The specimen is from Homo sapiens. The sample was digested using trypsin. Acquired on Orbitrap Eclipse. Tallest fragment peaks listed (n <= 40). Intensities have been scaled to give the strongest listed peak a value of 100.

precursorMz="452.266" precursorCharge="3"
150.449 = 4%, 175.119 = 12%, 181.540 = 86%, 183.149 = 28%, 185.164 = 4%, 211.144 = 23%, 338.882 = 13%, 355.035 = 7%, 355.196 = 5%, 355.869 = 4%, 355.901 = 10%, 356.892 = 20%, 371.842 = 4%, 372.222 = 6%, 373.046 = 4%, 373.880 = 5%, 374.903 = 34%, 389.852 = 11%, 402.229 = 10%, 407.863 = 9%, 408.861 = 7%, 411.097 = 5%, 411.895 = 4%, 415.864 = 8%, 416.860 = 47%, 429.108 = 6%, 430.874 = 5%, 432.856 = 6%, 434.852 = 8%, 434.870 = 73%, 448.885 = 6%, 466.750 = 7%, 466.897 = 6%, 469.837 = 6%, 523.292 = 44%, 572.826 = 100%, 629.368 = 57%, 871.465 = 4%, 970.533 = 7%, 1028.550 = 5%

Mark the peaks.
- 175.119: y1
- 402.229: y6++
- 466.750: y7++
- 523.292: y8++
- 572.826: y9++
- 629.368: y10++
- 211.144: b2
- 1028.550: y8-NH3
- 183.149: a2

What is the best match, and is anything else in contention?
- PLVLEFLRPDR (99%)

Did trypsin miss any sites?
None were missed.

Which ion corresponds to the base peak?
The peak at m/z 572.826 is assigned to y9++, which represents the last 9 residues (VLEFLRPDR), charge 2+.

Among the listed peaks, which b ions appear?
b2.